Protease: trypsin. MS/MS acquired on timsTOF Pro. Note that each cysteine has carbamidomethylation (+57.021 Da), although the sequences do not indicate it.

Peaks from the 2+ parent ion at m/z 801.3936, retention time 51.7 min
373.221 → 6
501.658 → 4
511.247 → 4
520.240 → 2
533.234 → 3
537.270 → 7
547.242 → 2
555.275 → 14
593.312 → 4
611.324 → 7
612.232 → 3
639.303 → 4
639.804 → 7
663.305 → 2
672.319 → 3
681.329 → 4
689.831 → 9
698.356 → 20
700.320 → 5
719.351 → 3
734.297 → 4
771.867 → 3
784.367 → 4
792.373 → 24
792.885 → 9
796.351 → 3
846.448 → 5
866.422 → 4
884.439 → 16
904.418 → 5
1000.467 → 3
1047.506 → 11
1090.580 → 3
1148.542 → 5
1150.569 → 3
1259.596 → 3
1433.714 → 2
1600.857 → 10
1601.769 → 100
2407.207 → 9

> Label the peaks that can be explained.
373.221 (y3), 537.270 (b5-H2O), 555.275 (b5), 593.312 (y5-H2O), 611.324 (y5), 681.329 (y6-NH3), 698.356 (y6), 700.320 (b6-H2O), 792.373 (parent-H2O²⁺), 792.885 (parent-NH3²⁺), 866.422 (y7-H2O), 884.439 (y7), 904.418 (b7), 1047.506 (y8), 1148.542 (y9), 1259.596 (y10-NH3), 1601.769 (parent)

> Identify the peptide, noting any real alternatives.
[-17.0265]-QITQTYWSHTPTR (0.99)

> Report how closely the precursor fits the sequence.
The calculated value is m/z 801.3890, and the resulting error is +5.8 ppm.

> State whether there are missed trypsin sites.
None were missed.

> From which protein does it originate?
Thrombospondin-1 (LOC110505508, A0A8C7SQ31, Oncorhynchus mykiss), residues 1044 to 1056 (other genes whose proteins hold it: 16).

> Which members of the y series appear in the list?
y3, y5, y6, y7, y8 and y9.